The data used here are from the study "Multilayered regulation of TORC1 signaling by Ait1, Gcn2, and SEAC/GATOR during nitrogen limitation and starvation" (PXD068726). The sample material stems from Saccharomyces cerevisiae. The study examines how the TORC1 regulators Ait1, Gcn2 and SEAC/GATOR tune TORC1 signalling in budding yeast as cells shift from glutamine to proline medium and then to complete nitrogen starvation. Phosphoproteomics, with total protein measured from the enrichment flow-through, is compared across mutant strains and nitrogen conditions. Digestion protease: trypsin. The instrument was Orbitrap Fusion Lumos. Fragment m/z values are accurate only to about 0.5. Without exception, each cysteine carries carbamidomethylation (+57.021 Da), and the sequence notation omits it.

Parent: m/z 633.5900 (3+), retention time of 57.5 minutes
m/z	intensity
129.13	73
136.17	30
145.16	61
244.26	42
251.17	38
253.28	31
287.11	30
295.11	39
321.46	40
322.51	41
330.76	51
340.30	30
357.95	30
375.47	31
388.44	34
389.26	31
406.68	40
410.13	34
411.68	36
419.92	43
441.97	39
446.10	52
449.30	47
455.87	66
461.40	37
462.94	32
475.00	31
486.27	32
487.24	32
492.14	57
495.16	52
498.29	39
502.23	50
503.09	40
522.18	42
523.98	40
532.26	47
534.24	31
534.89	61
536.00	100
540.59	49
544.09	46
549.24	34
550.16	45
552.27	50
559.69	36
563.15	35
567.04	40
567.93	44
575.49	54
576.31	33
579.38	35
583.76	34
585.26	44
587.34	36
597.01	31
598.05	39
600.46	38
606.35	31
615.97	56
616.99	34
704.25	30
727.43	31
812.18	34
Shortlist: no confident match